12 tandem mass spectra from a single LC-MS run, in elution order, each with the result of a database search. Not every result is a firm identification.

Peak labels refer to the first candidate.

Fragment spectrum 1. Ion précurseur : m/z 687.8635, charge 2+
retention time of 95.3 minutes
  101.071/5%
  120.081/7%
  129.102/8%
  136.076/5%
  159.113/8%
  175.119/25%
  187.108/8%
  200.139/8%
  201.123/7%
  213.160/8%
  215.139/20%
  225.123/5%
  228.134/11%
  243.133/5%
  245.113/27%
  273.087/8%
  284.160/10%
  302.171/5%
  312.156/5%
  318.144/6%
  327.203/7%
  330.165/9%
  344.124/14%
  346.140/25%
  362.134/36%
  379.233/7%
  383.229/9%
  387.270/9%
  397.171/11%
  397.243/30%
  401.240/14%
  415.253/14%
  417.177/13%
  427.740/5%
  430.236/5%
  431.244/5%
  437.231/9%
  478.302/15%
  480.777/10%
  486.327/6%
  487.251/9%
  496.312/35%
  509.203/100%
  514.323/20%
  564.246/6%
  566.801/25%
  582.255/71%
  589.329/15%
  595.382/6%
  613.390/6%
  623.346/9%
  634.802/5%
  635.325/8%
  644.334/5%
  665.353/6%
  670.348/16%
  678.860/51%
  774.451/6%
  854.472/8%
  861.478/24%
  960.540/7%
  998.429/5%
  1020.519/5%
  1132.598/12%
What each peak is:
| m/z | ion |
|---|---|
| 175.119 | y1 +R |
| 387.270 | y3 +LV |
| 589.329 | y5 +SD |
| 774.451 | y6 +K(cam) |
| 861.478 | y7 +S |
| 431.244 | y7++ |
| 960.540 | y8 +V |
| 480.777 | y8++ |
| 1132.598 | y10 +GD |
| 566.801 | y10++ |
| 623.346 | y11++ +L |
| 243.133 | b2 +EL |
| 225.123 | b2-H2O |
| 397.171 | b4-H2O |
| 215.139 | a2 |
| 678.860 | precursor-H2O++ |
| 487.251 | internal DVSK(cam) |
ID: ELGDVSK(cam)SDLVR
Confidence: 75%

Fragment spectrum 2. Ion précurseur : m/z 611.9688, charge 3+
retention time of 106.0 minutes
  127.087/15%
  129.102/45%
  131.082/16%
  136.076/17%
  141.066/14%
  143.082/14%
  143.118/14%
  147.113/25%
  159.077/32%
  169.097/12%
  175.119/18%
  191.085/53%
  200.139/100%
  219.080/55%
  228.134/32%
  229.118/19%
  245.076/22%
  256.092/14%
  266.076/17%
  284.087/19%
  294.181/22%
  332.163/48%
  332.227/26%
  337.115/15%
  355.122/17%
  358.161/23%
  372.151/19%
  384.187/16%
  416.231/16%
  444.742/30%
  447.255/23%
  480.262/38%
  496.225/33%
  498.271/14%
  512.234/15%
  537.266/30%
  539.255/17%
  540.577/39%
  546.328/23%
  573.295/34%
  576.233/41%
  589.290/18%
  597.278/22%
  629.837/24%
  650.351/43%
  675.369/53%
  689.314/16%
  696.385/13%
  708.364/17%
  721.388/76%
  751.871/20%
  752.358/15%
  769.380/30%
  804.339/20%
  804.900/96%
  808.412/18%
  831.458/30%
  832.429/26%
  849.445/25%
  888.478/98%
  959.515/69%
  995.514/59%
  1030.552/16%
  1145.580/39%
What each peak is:
| m/z | ion |
|---|---|
| 147.113 | y1 +K |
| 332.227 | y3 +GK |
| 447.255 | y4 +D |
| 546.328 | y5 +V |
| 675.369 | y6 +E |
| 831.458 | y8 +GV |
| 416.231 | y8++ |
| 888.478 | y9 +G |
| 444.742 | y9++ |
| 959.515 | y10 +A |
| 480.262 | y10++ |
| 1030.552 | y11 +A |
| 1145.580 | y12 +N(deam) |
| 573.295 | y12++ |
| 629.837 | y13++ +I |
| 751.871 | y15++ +DE |
| 808.412 | y16++ +I |
| 219.080 | b2 +M(ox)A |
| 332.163 | b3 +I |
| 576.233 | b5 +DE |
| 689.314 | b6 +I |
| 804.339 | b7 +N(deam) |
| 129.102 | y1-H2O |
| 512.234 | b5-CH4SO |
| 191.085 | a2 |
| 143.082 | internal AA |
| 229.118 | internal ID |
| 245.076 | internal DE |
| 358.161 | internal IDE |
ID: M(ox)AIDEIN(deam)AAGGVEVDGKK
Confidence: 99%

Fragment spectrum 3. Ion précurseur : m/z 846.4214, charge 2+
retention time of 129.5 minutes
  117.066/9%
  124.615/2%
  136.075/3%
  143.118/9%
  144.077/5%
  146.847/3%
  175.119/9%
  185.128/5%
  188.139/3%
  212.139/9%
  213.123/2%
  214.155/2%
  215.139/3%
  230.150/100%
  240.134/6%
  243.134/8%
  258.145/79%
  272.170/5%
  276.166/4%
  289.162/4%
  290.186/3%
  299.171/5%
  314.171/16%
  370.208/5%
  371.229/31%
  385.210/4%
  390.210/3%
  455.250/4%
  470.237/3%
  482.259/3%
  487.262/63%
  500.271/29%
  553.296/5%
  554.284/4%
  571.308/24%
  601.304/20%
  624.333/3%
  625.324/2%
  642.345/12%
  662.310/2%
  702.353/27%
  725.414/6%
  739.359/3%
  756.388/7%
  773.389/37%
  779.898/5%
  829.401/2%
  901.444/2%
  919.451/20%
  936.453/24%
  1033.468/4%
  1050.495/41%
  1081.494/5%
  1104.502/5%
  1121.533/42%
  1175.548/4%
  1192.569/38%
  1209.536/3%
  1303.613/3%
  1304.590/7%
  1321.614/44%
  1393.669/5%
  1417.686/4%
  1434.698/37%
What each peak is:
| m/z | ion |
|---|---|
| 175.119 | y1 +R |
| 289.162 | y2 +N |
| 390.210 | y3 +T |
| 487.262 | y4 +P |
| 601.304 | y5 +N |
| 702.353 | y6 +T |
| 773.389 | y7 +A |
| 936.453 | y8 +Y |
| 1050.495 | y9 +N |
| 1121.533 | y10 +A |
| 1192.569 | y11 +A |
| 1321.614 | y12 +E |
| 1434.698 | y13 +I |
| 258.145 | b2 +(cam)-SI |
| 371.229 | b3 +I |
| 500.271 | b4 +E |
| 571.308 | b5 +A |
| 642.345 | b6 +A |
| 756.388 | b7 +N |
| 919.451 | b8 +Y |
| 470.237 | y4-NH3 |
| 1033.468 | y9-NH3 |
| 1104.502 | y10-NH3 |
| 1175.548 | y11-NH3 |
| 1303.613 | y12-H2O |
| 1304.590 | y12-NH3 |
| 240.134 | b2-H2O |
| 482.259 | b4-H2O |
| 553.296 | b5-H2O |
| 624.333 | b6-H2O |
| 739.359 | b7-NH3 |
| 901.444 | b8-H2O |
| 117.066 | a1 |
| 230.150 | a2 |
| 215.139 | internal IE-CO |
| 243.134 | internal IE |
| 314.171 | internal IEA |
| 385.210 | internal IEAA |
| 136.075 | immonium Y |
ID: (cam)-SIIEAANYATNPTNR
Confidence: 40%

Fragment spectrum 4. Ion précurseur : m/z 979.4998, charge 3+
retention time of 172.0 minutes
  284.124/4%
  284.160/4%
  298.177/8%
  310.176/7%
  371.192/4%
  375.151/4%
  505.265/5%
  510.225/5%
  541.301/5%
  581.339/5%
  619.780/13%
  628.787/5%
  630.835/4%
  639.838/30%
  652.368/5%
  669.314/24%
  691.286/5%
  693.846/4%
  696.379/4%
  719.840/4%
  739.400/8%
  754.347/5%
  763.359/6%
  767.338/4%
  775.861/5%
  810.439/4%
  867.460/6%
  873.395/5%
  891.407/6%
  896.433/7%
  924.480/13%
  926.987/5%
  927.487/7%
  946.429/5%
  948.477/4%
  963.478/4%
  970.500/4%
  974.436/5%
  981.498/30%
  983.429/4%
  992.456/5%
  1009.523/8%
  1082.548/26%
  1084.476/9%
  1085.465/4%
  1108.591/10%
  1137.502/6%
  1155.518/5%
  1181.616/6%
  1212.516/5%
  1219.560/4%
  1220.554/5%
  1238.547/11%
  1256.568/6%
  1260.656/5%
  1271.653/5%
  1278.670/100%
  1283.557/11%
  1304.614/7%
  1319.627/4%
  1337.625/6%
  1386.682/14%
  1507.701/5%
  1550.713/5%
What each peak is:
| m/z | ion |
|---|---|
| 310.176 | y2 +YK |
| 652.368 | y6 |
| 739.400 | y7 +S |
| 810.439 | y8 +A |
| 867.460 | y9 +G |
| 924.480 | y10 +G |
| 981.498 | y11 +G |
| 1082.548 | y12 +T |
| 1181.616 | y13 +V |
| 1278.670 | y14 +P |
| 639.838 | y14++ |
| 696.379 | y15++ +L |
| 375.151 | b4 |
| 691.286 | b7 +TSQ |
| 891.407 | b9 +SL |
| 992.456 | b10 +T |
| 1155.518 | b11 +Y |
| 1256.568 | b12 +T |
| 1260.656 | y14-H2O |
| 630.835 | y14-H2O++ |
| 1271.653 | y26-H2O++ |
| 873.395 | b9-H2O |
| 974.436 | b10-H2O |
| 1137.502 | b11-H2O |
| 1238.547 | b12-H2O |
| 1337.625 | b13-H2O |
| 298.177 | internal SLP |
ID: STGETSQSLTYTVTSLPVTGGGASAGTIYK at M+2
Confidence: 90%

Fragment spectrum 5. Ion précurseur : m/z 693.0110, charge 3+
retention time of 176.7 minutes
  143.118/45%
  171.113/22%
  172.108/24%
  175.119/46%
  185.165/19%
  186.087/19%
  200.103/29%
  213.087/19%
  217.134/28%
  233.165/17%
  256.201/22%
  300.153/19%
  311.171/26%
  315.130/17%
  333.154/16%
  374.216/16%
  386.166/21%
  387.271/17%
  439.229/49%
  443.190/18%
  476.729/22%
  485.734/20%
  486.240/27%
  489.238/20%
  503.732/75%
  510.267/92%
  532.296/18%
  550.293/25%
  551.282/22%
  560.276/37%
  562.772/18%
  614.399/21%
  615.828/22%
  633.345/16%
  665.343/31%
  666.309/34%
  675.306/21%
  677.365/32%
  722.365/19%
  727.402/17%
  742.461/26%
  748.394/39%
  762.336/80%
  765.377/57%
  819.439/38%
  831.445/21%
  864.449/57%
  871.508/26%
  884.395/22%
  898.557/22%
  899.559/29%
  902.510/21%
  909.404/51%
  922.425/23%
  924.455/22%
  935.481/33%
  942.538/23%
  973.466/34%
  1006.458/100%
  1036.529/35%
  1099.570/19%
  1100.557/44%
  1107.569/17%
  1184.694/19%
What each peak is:
| m/z | ion |
|---|---|
| 551.282 | y4 |
| 666.309 | y5 +D |
| 765.377 | y6 +V |
| 864.449 | y7 +V |
| 935.481 | y8 +A |
| 1036.529 | y9 +T |
| 1107.569 | y10 +A |
| 311.171 | b3 +(+26)-VGQ |
| 439.229 | b4 +Q |
| 510.267 | b5 +A |
ID: (+26)-VGQQAPDFTATAVVDQEFK
Confidence: 85%

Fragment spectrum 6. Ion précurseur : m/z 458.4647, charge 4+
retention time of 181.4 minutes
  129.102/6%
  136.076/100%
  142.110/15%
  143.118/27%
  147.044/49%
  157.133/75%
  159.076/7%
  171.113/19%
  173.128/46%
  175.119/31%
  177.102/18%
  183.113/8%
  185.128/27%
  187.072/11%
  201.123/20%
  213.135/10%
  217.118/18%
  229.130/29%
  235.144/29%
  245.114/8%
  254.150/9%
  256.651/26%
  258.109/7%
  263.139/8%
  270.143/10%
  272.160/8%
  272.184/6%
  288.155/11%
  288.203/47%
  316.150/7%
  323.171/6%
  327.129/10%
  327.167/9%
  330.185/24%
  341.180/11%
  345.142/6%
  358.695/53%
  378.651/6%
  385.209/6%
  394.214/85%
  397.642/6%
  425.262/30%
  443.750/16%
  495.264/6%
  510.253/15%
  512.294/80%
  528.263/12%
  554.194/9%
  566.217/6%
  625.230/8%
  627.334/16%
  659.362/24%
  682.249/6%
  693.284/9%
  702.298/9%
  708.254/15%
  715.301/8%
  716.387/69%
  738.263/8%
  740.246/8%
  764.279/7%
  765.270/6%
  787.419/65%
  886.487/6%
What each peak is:
| m/z | ion |
|---|---|
| 175.119 | y1 +R |
| 288.203 | y2 +L |
| 425.262 | y3 +H |
| 213.135 | y3++ |
| 512.294 | y4 +S |
| 256.651 | y4++ |
| 659.362 | y5 +F |
| 330.185 | y5++ |
| 716.387 | y6 +G |
| 358.695 | y6++ |
| 787.419 | y7 +A |
| 394.214 | y7++ |
| 886.487 | y8 +V |
| 443.750 | y8++ |
| 185.128 | b2 +AL |
| 272.160 | b3 +S |
| 495.264 | y4-NH3 |
| 385.209 | y7-H2O++ |
| 254.150 | b3-H2O |
| 764.279 | b8-H2O |
| 157.133 | a2 |
| 143.118 | internal VA-CO |
| 159.076 | internal GT |
| 171.113 | internal VA |
| 173.128 | internal LS-CO |
| 183.113 | internal LS-H2O |
| 201.123 | internal LS |
| 235.144 | internal YV-CO |
| 263.139 | internal YV |
| 136.076 | immonium Y |
ID: ALSIDAGTYVAGFSHLR with an iron(III) ion in place of three protons (+52.911 Da) (unlocalised)
Confidence: 90%

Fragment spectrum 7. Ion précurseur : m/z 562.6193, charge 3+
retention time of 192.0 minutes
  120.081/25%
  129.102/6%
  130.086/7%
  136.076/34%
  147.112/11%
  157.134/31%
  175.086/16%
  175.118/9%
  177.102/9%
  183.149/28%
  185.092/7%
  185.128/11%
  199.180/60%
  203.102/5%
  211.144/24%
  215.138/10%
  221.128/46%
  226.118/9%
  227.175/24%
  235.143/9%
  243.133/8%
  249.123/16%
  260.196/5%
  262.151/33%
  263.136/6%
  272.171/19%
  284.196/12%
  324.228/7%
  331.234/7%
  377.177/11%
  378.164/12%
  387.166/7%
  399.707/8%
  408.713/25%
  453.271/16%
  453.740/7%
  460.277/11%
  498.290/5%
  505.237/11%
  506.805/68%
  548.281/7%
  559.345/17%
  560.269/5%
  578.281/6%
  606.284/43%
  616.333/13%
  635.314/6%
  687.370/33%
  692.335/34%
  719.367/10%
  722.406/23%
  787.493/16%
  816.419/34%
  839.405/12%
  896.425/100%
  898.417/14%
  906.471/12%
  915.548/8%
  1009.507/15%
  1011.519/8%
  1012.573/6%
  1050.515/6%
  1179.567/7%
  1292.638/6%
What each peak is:
| m/z | ion |
|---|---|
| 147.112 | y1 +K |
| 260.196 | y2 +L |
| 331.234 | y3 +A |
| 460.277 | y4 +E |
| 559.345 | y5 +V |
| 722.406 | y6 +Y |
| 1011.519 | y8 +SW(ox) |
| 719.367 | y12++ |
| 249.123 | b2 +TF |
| 378.164 | b3 +E |
| 578.281 | b5 +LS |
| 129.102 | y1-H2O |
| 130.086 | y1-NH3 |
| 906.471 | y7-H2O |
| 453.740 | y7-H2O++ |
| 560.269 | b5-H2O |
| 221.128 | a2 |
| 387.166 | internal PSW(ox) |
| 120.081 | immonium F |
| 136.076 | immonium Y |
ID: TFELSPSW(ox)YVEALK
Confidence: 70%

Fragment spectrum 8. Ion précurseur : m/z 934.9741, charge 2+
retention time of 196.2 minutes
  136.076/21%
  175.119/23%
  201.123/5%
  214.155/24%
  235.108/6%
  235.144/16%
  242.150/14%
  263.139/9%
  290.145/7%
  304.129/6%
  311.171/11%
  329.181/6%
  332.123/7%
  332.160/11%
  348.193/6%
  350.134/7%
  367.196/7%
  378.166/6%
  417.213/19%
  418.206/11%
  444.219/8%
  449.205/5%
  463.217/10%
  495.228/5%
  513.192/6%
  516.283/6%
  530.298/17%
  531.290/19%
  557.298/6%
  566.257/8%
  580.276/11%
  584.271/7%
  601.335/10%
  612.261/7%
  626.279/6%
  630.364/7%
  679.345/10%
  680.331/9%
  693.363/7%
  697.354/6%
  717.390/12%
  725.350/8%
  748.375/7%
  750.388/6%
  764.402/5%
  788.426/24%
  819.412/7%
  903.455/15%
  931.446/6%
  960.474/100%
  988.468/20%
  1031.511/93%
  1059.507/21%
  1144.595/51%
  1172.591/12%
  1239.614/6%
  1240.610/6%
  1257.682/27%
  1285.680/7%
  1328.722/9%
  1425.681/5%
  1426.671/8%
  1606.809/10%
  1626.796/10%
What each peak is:
| m/z | ion |
|---|---|
| 175.119 | y1 +R |
| 290.145 | y2 +D |
| 418.206 | y3 +Q |
| 531.290 | y4 +L |
| 717.390 | y6 +SV |
| 788.426 | y7 +A |
| 903.455 | y8 +D |
| 960.474 | y9 +G |
| 1031.511 | y10 +A |
| 1144.595 | y11 +L |
| 1257.682 | y12 +L |
| 1328.722 | y13 +A |
| 1606.809 | y15 +S(fo)Y |
| 263.139 | b2 +YV |
| 378.166 | b3 +S(fo) |
| 612.261 | b5 +YA |
| 725.350 | b6 +L |
| 235.144 | a2 |
| 584.271 | a5 |
| 697.354 | a6 |
| 214.155 | internal LQ-CO |
| 235.108 | internal YA |
| 242.150 | internal LQ |
| 332.123 | internal S(fo)YA-H2O |
| 348.193 | internal YAL |
| 350.134 | internal S(fo)YA |
| 449.205 | internal VS(fo)YA |
| 463.217 | internal S(fo)YAL |
| 136.076 | immonium Y |
ID: YVS(fo)YALLAGDASVLQDR
Confidence: 50%

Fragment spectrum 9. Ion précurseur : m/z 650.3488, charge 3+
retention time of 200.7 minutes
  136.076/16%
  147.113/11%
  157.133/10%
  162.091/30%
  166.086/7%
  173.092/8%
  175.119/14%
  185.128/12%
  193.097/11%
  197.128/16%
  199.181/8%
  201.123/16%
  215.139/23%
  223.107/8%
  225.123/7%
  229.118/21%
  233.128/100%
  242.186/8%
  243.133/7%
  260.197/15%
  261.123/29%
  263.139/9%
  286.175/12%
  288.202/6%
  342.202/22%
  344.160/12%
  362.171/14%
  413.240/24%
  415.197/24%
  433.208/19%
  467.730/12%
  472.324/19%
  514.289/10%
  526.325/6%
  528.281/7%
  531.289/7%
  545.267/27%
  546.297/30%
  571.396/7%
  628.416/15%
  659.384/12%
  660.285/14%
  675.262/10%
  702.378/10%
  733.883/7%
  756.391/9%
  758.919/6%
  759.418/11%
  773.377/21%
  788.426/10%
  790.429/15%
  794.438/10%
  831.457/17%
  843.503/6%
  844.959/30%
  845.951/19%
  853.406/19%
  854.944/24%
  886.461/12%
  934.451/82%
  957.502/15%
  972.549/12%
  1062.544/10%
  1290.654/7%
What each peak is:
| m/z | ion |
|---|---|
| 147.113 | y1 +K |
| 260.197 | y2 +I |
| 934.451 | y8 |
| 467.730 | y8++ |
| 1062.544 | y9 +K |
| 1290.654 | y11 +DL |
| 702.378 | y12++ +L |
| 758.919 | y13++ +L |
| 794.438 | y14++ +A |
| 844.959 | y15++ +T |
| 261.123 | b2 +(+26)-AY |
| 362.171 | b3 +T |
| 433.208 | b4 +A |
| 546.297 | b5 +L |
| 659.384 | b6 +L |
| 242.186 | y2-H2O |
| 344.160 | b3-H2O |
| 415.197 | b4-H2O |
| 528.281 | b5-H2O |
| 756.391 | b7-H2O |
| 233.128 | a2 |
| 157.133 | internal AL-CO |
| 173.092 | internal TA |
| 185.128 | internal AL |
| 201.123 | internal LD-CO |
| 215.139 | internal EI-CO |
| 225.123 | internal EI-H2O |
| 229.118 | internal LD |
| 243.133 | internal EI |
| 286.175 | internal TAL |
| 342.202 | internal LLD |
| 413.240 | internal ALLD |
| 675.262 | internal PGDEFE |
| 136.076 | immonium Y |
| 759.418 | y13++ isotope |
ID: (+26)-AYTALLDLKPGDEFEIK
Confidence: 75%

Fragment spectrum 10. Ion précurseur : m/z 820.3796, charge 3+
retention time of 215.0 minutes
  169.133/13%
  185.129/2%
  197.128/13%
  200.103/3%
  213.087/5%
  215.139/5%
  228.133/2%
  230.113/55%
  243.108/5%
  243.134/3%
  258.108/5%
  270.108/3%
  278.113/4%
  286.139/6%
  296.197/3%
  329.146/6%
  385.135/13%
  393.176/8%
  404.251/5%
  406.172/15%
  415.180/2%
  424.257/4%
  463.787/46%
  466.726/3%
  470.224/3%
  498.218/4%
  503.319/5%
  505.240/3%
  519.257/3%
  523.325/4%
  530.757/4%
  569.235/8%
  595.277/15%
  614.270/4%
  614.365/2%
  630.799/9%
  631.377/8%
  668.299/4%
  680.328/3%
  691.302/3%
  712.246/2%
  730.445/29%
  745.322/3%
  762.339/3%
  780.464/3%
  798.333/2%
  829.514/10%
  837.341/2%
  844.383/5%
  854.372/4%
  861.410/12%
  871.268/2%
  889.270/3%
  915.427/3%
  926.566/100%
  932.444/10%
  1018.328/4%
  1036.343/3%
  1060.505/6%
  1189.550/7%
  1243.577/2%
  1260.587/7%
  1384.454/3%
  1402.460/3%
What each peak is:
| m/z | ion |
|---|---|
| 404.251 | y4 |
| 503.319 | y5 +V |
| 631.377 | y6 +Q |
| 730.445 | y7 +V |
| 829.514 | y8 +V |
| 926.566 | y9 +P |
| 463.787 | y9++ |
| 243.134 | b2 +EL |
| 889.270 | b7 |
| 1036.343 | b8 +F |
| 871.268 | b7-H2O |
| 1018.328 | b8-H2O |
| 1402.460 | b12-H2O |
| 215.139 | a2 |
| 169.133 | internal PV-CO |
| 197.128 | internal PV |
| 228.133 | internal VQ |
| 270.108 | internal PGD |
| 296.197 | internal PVV |
| 385.135 | internal PGDD |
| 424.257 | internal PVVQ |
| 498.218 | internal PGDDI |
| 523.325 | internal PVVQV |
ID: ELLDSYDFPGDDIPVVQVSGLK + an iron(III) ion in place of three protons (+52.911 Da) (site open)
Confidence: 40%

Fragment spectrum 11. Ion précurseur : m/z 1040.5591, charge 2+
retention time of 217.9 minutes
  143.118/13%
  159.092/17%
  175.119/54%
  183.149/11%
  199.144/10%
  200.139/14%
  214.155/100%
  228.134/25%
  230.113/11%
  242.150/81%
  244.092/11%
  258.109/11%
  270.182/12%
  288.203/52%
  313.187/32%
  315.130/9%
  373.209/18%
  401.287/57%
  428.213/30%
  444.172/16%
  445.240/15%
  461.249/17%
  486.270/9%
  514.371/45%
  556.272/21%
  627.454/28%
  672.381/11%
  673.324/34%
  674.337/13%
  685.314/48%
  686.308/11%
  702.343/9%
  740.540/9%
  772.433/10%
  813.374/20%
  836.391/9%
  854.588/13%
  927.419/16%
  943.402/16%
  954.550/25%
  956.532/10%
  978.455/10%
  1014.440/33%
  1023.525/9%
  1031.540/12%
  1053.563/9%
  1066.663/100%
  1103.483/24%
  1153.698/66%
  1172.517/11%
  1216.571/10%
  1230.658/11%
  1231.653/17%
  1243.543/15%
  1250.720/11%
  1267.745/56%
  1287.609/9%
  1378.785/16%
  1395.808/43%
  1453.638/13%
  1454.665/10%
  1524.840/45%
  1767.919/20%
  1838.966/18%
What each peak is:
| m/z | ion |
|---|---|
| 175.119 | y1 +R |
| 288.203 | y2 +L |
| 401.287 | y3 +L |
| 514.371 | y4 +L |
| 627.454 | y5 +L |
| 740.540 | y6 +L |
| 854.588 | y7 +N |
| 1066.663 | y9 +PD |
| 1153.698 | y10 +S |
| 1267.745 | y11 +N |
| 1395.808 | y12 +Q |
| 1524.840 | y13 +E |
| 1767.919 | y15 +DQ |
| 1838.966 | y16 +A |
| 242.150 | b2 +(cam)-AL |
| 313.187 | b3 +A |
| 428.213 | b4 +D |
| 556.272 | b5 +Q |
| 685.314 | b6 +E |
| 813.374 | b7 +Q |
| 927.419 | b8 +N |
| 1014.440 | b9 +S |
| 1250.720 | y11-NH3 |
| 214.155 | a2 |
| 1031.540 | precursor-H2O++ |
| 200.139 | internal NL-CO |
| 228.134 | internal NL |
| 230.113 | internal QE-CO |
| 244.092 | internal DQ |
| 258.109 | internal QE |
| 315.130 | internal ADQ |
| 444.172 | internal ADQE |
ID: (cam)-ALADQEQNSPDNLLLLLR
Confidence: 70%

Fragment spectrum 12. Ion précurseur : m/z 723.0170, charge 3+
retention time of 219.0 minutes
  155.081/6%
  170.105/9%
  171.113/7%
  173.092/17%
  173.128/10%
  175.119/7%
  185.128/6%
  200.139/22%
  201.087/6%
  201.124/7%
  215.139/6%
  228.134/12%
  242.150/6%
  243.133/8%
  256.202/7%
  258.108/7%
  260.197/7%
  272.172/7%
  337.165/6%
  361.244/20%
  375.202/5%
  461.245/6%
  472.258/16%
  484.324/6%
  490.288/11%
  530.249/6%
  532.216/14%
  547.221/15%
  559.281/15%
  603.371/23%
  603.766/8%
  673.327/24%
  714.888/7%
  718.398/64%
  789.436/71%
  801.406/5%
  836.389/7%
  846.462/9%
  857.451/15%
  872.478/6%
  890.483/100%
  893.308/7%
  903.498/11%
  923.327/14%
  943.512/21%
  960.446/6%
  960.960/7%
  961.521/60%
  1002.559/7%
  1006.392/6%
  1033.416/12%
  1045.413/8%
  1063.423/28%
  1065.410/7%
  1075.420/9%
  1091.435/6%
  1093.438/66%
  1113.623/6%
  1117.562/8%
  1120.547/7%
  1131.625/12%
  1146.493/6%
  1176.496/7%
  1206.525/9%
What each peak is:
| m/z | ion |
|---|---|
| 260.197 | y2 +LK |
| 361.244 | y3 +T |
| 490.288 | y4 +E |
| 603.371 | y5 +L |
| 718.398 | y6 +D |
| 789.436 | y7 +A |
| 890.483 | y8 +T |
| 961.521 | y9 +A |
| 1131.625 | y11 +GL |
| 201.124 | b2 +SL |
| 923.327 | b8 |
| 1093.438 | b10 +LG |
| 1206.525 | b11 +L |
| 872.478 | y8-H2O |
| 943.512 | y9-H2O |
| 472.258 | y9-H2O++ |
| 1113.623 | y11-H2O |
| 1075.420 | b10-H2O |
| 173.128 | a2 |
| 155.081 | internal AT-H2O |
| 171.113 | internal LG |
| 173.092 | internal AT |
| 185.128 | internal LA |
| 215.139 | internal TL |
| 242.150 | internal LQ |
| 243.133 | internal EL |
ID: SLQLSPDELGLATADLETLK + an iron(III) ion in place of three protons (+52.911 Da) (site open)
Confidence: 90%

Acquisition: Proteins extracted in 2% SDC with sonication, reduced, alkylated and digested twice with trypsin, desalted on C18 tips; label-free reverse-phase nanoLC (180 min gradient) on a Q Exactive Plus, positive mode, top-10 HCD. Sample conditions: organism: Synechococcus; treatment: cyanophage infection. Peptides were generated by digestion with trypsin. Note that fragmentation was by HCD.